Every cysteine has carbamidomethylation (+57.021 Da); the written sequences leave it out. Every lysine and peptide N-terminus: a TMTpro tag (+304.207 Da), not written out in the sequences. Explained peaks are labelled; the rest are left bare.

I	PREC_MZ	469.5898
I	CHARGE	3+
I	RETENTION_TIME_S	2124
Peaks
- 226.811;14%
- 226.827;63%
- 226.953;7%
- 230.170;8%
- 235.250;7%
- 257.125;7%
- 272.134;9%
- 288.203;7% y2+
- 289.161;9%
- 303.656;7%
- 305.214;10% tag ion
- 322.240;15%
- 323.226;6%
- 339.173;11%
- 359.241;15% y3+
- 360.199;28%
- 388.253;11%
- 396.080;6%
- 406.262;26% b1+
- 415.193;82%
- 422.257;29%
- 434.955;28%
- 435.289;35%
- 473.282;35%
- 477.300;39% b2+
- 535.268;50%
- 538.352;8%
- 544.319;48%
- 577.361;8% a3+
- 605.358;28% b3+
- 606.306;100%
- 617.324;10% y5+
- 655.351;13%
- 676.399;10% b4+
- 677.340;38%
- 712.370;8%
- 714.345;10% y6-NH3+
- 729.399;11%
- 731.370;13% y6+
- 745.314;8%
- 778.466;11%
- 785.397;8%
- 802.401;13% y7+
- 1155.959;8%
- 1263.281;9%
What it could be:
- TAQANEEALR	99%
Modified residues: only the fixed ones; Calculated mass: 1405.7486 Da; Bonds covered: 7 of 9; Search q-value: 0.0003; Protein match: Putative outer membrane protein (Bd3059, Q6MIT9); Position in protein: 184-193; Precursor neutral mass: 1405.748 Da

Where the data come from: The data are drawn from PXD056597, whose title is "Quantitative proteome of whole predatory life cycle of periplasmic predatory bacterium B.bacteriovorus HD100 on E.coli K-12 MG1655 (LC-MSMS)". Material from Bdellovibrio bacteriovorus HD100 was analysed. Sample conditions: strain: HD100 and K-12 MG1655; material: cell pellet; genotype: wild type; medium: Ca/HEPES buffer. Peptides were produced with trypsin as the protease. Tandem mass spectra were obtained on Orbitrap Fusion Lumos.